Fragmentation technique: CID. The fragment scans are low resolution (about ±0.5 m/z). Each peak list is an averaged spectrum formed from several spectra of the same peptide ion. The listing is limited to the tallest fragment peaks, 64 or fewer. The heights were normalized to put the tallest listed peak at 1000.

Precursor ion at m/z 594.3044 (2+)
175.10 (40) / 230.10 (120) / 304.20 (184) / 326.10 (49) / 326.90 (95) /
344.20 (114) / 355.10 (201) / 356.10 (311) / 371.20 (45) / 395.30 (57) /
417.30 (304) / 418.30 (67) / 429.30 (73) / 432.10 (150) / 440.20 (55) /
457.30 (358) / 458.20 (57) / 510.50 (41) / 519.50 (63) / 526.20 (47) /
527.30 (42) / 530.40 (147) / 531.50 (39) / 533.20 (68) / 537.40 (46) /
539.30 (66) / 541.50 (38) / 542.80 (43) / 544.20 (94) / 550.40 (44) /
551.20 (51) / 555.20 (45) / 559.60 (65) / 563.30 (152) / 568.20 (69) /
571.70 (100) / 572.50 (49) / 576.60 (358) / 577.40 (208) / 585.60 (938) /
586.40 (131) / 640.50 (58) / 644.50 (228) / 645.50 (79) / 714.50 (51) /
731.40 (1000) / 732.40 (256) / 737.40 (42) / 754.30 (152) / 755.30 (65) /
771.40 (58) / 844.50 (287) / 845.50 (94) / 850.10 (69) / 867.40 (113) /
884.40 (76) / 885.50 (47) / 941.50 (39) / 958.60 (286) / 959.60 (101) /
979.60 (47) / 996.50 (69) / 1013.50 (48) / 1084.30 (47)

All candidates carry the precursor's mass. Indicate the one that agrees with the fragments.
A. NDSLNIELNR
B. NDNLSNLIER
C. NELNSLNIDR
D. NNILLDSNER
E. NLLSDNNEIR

Candidate B.

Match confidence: very strong, 99%
Fragment annotation: 175.10 [y(1)+]; 230.10 [b(2)+]; 304.20 [y(2)+]; 326.10 [b(3)-H2O+]; 344.20 [b(3)+]; 417.30 [y(3)+]; 418.30 [y(3)+ M+1]; 429.30 [a(4)+]; 440.20 [b(4)-NH3+]; 457.30 [b(4)+]; 458.20 [b(4)+ M+1]; 526.20 [b(5)-H2O+]; 530.40 [y(4)+]; 531.50 [y(4)+ M+1]; 537.40 [y(9)++]; 544.20 [b(5)+]; 585.60 [precursor-H2O++]; 644.50 [y(5)+]; 645.50 [y(5)+ M+1]; 714.50 [y(6)-NH3+]; 731.40 [y(6)+]; 732.40 [y(6)+ M+1]; 754.30 [b(7)-NH3+]; 755.30 [b(7)-NH3+ M+1]; 771.40 [b(7)+]; 844.50 [y(7)+]; 845.50 [y(7)+ M+1]; 867.40 [b(8)-NH3+]; 884.40 [b(8)+]; 885.50 [b(8)+ M+1]; 941.50 [y(8)-NH3+]; 958.60 [y(8)+]; 959.60 [y(8)+ M+1]; 996.50 [b(9)-NH3+]; 1013.50 [b(9)+]